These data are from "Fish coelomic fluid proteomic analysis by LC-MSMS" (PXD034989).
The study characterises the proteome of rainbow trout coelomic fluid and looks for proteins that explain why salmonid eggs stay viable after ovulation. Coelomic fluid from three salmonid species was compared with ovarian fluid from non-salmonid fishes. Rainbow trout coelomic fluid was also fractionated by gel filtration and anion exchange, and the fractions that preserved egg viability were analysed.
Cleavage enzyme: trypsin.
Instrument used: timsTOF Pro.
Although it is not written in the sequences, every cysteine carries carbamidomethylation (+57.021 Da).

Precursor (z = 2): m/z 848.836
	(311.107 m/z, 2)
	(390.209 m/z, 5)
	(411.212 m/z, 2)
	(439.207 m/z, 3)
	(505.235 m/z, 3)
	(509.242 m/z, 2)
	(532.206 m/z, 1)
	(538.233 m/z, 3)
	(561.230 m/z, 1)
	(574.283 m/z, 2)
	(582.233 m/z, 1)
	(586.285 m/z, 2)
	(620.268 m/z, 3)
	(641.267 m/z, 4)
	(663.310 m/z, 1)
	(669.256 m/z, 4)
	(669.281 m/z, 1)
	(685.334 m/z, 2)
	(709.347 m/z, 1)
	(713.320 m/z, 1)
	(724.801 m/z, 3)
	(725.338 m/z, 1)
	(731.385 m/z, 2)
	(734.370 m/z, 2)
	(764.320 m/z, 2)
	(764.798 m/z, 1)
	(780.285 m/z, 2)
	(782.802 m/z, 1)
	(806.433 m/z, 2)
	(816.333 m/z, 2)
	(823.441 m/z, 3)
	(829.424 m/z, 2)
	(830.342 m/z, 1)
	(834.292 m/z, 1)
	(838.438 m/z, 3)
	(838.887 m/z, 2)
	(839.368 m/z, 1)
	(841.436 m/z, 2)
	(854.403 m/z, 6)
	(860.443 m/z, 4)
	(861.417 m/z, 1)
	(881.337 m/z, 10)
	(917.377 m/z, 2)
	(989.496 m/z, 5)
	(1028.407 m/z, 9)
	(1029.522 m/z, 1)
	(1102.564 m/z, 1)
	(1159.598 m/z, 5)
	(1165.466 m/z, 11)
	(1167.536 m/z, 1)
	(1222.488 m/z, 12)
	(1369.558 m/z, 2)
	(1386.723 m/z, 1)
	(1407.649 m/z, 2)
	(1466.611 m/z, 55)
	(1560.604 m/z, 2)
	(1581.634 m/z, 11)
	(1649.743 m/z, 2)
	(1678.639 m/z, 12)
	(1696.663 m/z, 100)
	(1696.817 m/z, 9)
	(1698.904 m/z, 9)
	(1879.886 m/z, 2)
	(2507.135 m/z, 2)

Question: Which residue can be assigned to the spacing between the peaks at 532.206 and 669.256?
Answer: Delta = 137.050; match: histidine (H) (residue mass 137.059).

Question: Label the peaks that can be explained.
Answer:
390.209 → y4
505.235 → y5 +D
620.268 → y6 +D
780.285 → y7 +C
881.337 → y8 +T
1028.407 → y9 +F
1165.466 → y10 +H
1222.488 → y11 +G
1369.558 → y12 +F
1466.611 → y13 +P
1581.634 → y14 +D
532.206 → b5
669.256 → b6 +H
816.333 → b7 +F
917.377 → b8 +T
724.801 → y13-H2O^2
782.802 → y14-NH3^2
641.267 → a6
1696.663 → precursor
439.207 → internal PFGH

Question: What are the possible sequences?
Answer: DDPFGHFTCDDAGSR (confidence 0.99)